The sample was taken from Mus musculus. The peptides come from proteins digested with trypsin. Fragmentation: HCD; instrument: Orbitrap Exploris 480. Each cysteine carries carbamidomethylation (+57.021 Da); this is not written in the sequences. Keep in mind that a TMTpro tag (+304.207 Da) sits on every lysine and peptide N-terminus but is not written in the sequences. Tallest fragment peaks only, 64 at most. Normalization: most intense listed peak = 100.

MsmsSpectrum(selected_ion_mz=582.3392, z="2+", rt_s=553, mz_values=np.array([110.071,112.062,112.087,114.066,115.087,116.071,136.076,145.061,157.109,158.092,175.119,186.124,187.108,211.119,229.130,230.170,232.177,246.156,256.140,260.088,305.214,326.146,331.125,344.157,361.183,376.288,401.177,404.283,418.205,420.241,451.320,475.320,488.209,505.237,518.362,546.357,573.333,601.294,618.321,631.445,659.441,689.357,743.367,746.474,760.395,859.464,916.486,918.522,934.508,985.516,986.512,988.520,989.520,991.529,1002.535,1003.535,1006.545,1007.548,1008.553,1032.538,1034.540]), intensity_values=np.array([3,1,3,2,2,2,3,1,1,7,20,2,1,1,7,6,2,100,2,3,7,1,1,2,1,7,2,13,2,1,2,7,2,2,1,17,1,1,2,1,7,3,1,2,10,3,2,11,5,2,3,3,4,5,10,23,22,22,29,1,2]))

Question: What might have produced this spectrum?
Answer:
#1 VAALSGDAR (99%)

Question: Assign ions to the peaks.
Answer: R-NH3 immonium (112.087) | int. SG (145.061) | y1-H2O+ (157.109) | y1-NH3+ (158.092) | y1+ (175.119) | y2-NH3+ (229.130) | y2+ (246.156) | int. SGD (260.088) | tag ion (305.214) | int. SGDA (331.125) | y3-NH3+ (344.157) | y3+ (361.183) | a1+ (376.288) | y4-NH3+ (401.177) | b1+ (404.283) | y4+ (418.205) | b2+ (475.320) | y5-NH3+ (488.209) | y5+ (505.237) | a3+ (518.362) | b3+ (546.357) | precursor-H2O++ (573.333) | y6-NH3+ (601.294) | y6+ (618.321) | a4+ (631.445) | b4+ (659.441) | y7+ (689.357) | y8-NH3+ (743.367) | b5+ (746.474) | y8+ (760.395) | b7+ (918.522)

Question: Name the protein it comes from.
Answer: Origin recognition complex subunit 1 (Orc1, Q9Z1N2), residues 691 to 699.

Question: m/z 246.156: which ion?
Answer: At m/z 246.156 the ion is y2+, which denotes the last 2 residues (AR), charge 1+.

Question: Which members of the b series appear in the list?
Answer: b1, b2, b3, b4, b5 and b7.